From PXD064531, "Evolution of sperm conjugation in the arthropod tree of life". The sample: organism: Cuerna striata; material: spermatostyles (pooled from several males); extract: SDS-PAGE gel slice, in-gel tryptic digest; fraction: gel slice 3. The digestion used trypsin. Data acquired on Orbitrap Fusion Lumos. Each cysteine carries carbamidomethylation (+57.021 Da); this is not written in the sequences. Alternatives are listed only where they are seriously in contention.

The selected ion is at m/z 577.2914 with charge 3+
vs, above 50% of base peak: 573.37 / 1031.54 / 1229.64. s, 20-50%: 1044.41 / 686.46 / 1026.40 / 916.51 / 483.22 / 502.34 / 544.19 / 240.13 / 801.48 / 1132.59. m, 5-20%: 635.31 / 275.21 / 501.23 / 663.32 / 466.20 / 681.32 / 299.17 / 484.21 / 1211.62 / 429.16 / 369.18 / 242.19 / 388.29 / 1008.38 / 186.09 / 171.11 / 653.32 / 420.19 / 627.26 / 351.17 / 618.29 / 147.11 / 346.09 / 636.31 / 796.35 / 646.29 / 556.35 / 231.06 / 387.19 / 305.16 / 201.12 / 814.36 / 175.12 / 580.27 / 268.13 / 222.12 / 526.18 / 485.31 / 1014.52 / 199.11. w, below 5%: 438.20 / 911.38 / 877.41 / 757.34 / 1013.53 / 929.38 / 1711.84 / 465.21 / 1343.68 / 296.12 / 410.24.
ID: EKENPTDDDIANLKK (very strong)
Modifications: none; Precursor mass error: -0.4 ppm; Explained intensity: 79%; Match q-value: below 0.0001; Measured neutral mass: 1728.852 Da; Residues the ladder does not order: E1-E3
Fragment ions: {"147.11": "y1", "171.11": "int PT-28", "186.09": "int AN", "199.11": "int PT", "231.06": "int DD", "240.13": "b2-18", "242.19": "int LK", "275.21": "y2", "299.17": "int IAN", "346.09": "int DDD", "369.18": "b3-18", "387.19": "b3", "388.29": "y3", "429.16": "int PTDD", "483.22": "b4-18", "485.31": "y4-17", "501.23": "b4", "502.34": "y4", "544.19": "int PTDDD", "556.35": "y5-17", "573.37": "y5", "580.27": "b5-18", "681.32": "b6-18", "686.46": "y6", "796.35": "b7-18", "801.48": "y7", "814.36": "b7", "911.38": "b8-18", "916.51": "y8", "929.38": "b8", "1013.53": "y9-18", "1014.52": "y9-17", "1026.40": "b9-18", "1031.54": "y9", "1044.41": "b9", "1132.59": "y10", "1211.62": "y11-18", "1229.64": "y11", "1343.68": "y12"}